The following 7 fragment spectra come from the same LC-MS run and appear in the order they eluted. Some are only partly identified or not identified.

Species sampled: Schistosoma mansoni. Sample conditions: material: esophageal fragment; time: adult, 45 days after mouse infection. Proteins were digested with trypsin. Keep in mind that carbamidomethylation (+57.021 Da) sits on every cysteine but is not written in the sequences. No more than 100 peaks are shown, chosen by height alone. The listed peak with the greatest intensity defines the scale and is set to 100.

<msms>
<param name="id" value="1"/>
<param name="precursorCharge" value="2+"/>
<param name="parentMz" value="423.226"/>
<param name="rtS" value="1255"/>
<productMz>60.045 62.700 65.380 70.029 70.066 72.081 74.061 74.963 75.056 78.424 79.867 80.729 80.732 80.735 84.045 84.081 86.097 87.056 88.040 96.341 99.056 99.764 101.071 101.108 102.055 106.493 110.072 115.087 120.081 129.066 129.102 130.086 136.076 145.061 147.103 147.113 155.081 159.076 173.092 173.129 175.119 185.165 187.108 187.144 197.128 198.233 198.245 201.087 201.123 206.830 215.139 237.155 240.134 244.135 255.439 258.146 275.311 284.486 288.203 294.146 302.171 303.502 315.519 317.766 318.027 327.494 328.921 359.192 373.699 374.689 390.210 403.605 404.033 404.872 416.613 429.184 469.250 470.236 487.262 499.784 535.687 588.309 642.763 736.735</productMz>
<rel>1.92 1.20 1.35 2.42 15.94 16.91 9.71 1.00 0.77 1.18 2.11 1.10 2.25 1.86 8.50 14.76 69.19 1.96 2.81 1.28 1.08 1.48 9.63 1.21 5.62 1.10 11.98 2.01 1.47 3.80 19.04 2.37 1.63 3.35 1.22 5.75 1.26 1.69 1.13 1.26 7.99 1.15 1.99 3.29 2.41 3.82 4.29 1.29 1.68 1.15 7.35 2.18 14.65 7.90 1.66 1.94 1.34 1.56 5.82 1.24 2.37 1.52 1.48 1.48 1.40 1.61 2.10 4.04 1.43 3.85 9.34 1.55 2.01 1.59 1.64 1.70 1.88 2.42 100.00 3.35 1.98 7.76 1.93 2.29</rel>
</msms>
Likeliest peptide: GSLTPGTGR [tentative]
Peak assignments: 175.12 y1, 390.21 y4, 487.26 y5, 244.14 y5++, 588.31 y6, 145.06 b2, 258.15 b3, 359.19 b4, 469.25 y5-H2O, 470.24 y5-NH3, 240.13 b3-H2O, 155.08 int PG, 159.08 int GT, 173.13 int SL-CO, 187.14 int LT-CO, 197.13 int LT-H2O, 201.12 int SL, 215.14 int LT, 302.17 int SLT, 60.05 Imm-S, 70.07 Imm-P, 74.06 Imm-T, 86.10 Imm-L/I

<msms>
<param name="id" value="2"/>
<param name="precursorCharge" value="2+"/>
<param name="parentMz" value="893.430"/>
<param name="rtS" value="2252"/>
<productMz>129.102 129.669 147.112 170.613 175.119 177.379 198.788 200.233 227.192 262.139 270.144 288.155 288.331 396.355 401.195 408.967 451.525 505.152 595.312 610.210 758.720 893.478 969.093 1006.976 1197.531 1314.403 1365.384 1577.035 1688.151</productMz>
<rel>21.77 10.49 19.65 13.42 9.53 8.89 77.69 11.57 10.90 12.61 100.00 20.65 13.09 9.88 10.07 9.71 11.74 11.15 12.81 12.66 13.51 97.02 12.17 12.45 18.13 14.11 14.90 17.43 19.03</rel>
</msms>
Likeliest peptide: SSLVTTDSSANQGYIDK [fairly confident]
Peak assignments: 147.11 y1, 262.14 y2, 595.31 y5, 1197.53 y11, 288.16 b3, 129.10 y1-H2O, 270.14 b3-H2O

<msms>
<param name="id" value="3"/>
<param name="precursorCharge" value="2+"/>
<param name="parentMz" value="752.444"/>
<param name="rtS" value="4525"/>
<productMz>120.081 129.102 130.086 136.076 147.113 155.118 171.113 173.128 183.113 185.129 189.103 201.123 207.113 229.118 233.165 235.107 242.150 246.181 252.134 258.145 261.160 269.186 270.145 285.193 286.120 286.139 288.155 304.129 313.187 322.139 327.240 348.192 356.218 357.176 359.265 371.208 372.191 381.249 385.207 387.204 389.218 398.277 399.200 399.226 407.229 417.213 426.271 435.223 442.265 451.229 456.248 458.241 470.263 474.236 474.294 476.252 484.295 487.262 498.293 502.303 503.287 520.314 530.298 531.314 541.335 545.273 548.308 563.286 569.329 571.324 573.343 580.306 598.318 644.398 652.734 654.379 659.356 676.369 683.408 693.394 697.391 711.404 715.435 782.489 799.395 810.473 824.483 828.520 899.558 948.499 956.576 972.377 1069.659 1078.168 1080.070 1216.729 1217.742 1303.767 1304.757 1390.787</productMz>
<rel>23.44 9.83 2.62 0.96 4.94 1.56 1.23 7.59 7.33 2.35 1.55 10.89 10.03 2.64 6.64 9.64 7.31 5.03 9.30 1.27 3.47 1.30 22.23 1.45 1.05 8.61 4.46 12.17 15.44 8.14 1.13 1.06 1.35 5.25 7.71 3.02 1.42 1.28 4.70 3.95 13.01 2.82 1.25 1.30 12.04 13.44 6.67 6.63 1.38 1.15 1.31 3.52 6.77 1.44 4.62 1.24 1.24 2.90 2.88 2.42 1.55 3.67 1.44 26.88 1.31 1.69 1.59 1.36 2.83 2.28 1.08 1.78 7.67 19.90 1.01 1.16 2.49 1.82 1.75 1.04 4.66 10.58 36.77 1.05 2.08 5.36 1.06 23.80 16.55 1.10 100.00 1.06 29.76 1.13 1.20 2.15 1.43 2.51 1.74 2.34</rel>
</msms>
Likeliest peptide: not identified

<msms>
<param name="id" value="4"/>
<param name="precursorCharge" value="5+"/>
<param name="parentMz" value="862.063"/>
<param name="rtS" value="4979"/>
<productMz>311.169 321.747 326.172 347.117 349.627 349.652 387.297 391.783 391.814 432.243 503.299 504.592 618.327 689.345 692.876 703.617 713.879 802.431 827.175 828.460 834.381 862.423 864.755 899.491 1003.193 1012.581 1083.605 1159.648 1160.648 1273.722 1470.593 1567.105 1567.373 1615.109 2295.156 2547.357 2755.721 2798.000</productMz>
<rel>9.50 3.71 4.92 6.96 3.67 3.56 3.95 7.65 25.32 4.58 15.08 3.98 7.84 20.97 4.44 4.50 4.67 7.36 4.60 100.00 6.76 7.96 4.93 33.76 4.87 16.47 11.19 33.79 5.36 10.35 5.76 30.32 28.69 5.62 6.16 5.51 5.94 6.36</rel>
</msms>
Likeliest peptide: none found
Some peaks fit a peptide that may have been co-isolated: AGVVECAFVESDVTECEFFSTPLALGAEGVEK [z=4] - 432.24 y4, 689.35 y7, 802.43 y8, 834.38 b8, 1083.61 y11

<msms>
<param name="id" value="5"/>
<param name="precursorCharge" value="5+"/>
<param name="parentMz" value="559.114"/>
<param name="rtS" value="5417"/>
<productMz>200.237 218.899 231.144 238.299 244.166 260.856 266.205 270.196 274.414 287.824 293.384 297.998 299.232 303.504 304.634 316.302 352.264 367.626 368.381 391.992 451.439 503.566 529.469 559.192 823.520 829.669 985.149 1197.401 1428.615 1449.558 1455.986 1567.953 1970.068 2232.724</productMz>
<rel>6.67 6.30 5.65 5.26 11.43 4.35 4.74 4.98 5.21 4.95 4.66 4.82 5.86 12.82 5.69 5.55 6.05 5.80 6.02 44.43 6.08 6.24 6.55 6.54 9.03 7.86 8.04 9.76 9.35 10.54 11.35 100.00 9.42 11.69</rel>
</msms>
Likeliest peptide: no confident match

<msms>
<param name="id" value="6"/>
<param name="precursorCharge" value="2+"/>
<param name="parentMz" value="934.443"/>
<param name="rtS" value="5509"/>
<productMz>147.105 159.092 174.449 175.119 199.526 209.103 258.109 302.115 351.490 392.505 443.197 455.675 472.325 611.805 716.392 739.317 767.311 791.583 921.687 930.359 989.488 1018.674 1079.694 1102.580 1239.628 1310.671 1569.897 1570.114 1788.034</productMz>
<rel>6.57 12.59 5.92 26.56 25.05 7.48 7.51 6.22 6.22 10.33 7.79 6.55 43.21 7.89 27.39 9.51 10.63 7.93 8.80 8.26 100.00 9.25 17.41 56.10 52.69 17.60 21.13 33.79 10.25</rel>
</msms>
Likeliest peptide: not identified

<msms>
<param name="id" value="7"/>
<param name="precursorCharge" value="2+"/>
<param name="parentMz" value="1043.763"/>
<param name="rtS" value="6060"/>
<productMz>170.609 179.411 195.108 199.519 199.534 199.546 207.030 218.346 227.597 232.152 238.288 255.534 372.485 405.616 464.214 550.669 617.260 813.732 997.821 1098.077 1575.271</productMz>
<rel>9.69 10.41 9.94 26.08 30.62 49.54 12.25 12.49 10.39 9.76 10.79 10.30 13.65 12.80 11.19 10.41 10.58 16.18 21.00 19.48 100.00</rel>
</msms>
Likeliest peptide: no peptide assigned